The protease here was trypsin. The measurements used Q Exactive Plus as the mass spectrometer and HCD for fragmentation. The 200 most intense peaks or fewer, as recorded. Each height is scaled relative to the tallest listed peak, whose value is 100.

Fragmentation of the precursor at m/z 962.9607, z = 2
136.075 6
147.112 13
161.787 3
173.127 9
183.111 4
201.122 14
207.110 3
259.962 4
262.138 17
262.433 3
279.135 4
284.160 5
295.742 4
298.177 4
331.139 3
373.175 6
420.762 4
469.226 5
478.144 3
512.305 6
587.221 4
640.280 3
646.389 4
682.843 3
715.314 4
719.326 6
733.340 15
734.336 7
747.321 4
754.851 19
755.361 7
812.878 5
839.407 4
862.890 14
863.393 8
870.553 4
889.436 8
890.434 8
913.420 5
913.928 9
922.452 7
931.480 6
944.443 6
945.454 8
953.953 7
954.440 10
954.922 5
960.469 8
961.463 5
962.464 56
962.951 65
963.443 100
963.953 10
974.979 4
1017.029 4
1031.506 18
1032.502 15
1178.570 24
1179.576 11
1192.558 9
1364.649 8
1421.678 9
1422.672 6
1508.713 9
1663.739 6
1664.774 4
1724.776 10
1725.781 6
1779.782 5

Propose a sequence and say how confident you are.
VTTDSGWFAARPSGTEDK
How sure: probable

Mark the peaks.
147.112 → y1
173.127 → a2
183.111 → b2-H2O
201.122 → b2
262.138 → y2
284.160 → b3-H2O
331.139 → internal SGW
373.175 → y3-H2O
682.843 → y12²⁺
715.314 → y7-H2O
733.340 → y7
747.321 → b7
754.851 → y14²⁺
862.890 → y16²⁺
863.393 → y16²⁺ M+1
889.436 → y8
890.434 → y8 M+1
913.420 → y17²⁺
913.928 → y17²⁺ M+1
953.953 → precursor-H2O²⁺
954.440 → precursor-NH3²⁺
960.469 → y9
962.951 → precursor²⁺
1031.506 → y10
1032.502 → y10 M+1
1178.570 → y11
1179.576 → y11 M+1
1192.558 → b11
1364.649 → y12
1421.678 → y13
1422.672 → y13 M+1
1508.713 → y14
1663.739 → b16
1724.776 → y16
1725.781 → y16 M+1

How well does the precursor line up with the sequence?
theoretical_mz=962.9554; error=+5.5 ppm.

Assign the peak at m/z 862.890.
m/z 862.890 is identified as y16²⁺, representing the last 16 residues (TDSGWFAARPSGTEDK), charge 2+.